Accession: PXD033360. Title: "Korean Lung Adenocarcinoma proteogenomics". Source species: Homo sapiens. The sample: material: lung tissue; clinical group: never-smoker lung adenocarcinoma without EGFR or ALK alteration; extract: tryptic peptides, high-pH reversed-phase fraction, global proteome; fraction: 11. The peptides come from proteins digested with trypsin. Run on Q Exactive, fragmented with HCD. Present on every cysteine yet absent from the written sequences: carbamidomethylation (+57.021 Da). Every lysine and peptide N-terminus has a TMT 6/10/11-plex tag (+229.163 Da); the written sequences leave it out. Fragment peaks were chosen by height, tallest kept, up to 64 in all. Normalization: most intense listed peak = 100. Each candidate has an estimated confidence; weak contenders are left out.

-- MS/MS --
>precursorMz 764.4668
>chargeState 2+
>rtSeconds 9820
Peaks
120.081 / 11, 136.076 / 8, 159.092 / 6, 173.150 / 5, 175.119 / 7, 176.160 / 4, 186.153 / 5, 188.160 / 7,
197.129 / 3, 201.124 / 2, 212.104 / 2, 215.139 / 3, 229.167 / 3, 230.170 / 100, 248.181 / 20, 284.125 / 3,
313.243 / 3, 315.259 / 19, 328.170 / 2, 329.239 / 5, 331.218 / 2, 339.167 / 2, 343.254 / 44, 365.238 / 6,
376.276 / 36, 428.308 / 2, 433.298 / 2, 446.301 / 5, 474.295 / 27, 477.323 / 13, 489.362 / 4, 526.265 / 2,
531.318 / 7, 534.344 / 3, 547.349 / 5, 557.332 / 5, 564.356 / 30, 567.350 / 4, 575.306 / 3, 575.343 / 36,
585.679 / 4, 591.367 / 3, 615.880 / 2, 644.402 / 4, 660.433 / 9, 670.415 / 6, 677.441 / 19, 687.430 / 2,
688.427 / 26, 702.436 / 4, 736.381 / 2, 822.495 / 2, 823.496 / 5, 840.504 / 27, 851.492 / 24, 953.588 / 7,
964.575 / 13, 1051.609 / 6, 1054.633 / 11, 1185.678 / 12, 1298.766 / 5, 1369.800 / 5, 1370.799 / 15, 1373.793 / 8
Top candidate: LMTIYLSTK
Chance of being right: 99%
Next best: nothing close
Formula: C65[13C]8H124N12[15N]2O18S
Precursor mass error: +2.8 ppm
Bond coverage: 8 of 8
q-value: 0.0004
Taxon: Homo sapiens
Observed mass: 1526.919 Da
Assignments:
Y immonium 136.08
internal-TI-H2O 197.13
internal-LS 201.12
internal-TI 215.14
cleaved tag 230.17
a_1 315.26
b_1 343.25
y_1 376.28
a_2 446.30
b_2 474.30
y_2 477.32
a_3 547.35
b_3-H2O 557.33
y_3 564.36
b_3 575.34
a_4 660.43
b_4-H2O 670.42
y_4 677.44
b_4 688.43
y_5-H2O 822.50
a_5 823.50
y_5 840.50
b_5 851.49
y_6 953.59
b_6 964.58
b_7 1051.61
y_7 1054.63
y_8 1185.68